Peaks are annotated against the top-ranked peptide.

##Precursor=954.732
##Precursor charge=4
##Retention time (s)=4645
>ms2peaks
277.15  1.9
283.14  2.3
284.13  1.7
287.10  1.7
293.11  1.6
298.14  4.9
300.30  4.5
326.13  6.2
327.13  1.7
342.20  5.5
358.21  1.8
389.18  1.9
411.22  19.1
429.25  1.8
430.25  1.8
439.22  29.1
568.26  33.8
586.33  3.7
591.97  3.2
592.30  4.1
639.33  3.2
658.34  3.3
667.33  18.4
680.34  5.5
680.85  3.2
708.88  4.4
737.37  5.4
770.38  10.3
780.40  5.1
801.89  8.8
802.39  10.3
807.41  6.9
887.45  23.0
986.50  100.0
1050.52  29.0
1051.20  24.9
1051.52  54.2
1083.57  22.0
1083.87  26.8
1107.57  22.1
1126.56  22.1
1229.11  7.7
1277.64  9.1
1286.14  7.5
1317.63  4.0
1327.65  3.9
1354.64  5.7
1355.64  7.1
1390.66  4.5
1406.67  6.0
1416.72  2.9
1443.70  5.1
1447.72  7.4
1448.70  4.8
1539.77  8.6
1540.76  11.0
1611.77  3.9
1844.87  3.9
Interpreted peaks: y15^2 = 887.45 | y15^3 = 591.97 | y17^2 = 986.50 | y19^2 = 1107.57 | y21^2 = 1229.11 | y22^2 = 1286.14 | y23^2 = 1354.64 | y27^3 = 1050.52 | y28^3 = 1083.57 | y29^3 = 1126.56 | b3 = 326.13 | b4 = 439.22 | b5 = 568.26 | b6 = 667.33 | b7 = 780.40 | b12^2 = 680.34 | b13^2 = 737.37 | b14^2 = 801.89 | b16 = 1844.87 | a3 = 298.14 | a4 = 411.22 | a6 = 639.33 | VIE internal = 342.20 | y15^3+i = 592.30 | b14^2+i = 802.39
Ranked matches: {"[-17.0265]-QDVIEVIEKAHNNELEPTPGNTLRQTFENQVNR": 0.90}
Modified residues: cyclisation to pyroglutamate on the N-terminus | Calculated monoisotopic mass: 3814.8874 Da | Intensity explained: 63% | Cleavages seen: 12 of 32 | Organism: Mus musculus | Observed mass: 3814.899 Da | Order taken from the database: Q1-V3, E8-A10, L15-E16, P17-T18, P19-R33

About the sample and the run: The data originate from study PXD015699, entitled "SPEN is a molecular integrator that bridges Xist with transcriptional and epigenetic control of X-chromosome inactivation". The sample under study is from Mus musculus. For digestion, trypsin was used. The instrument was Q Exactive HF-X, and the fragmentation method was HCD.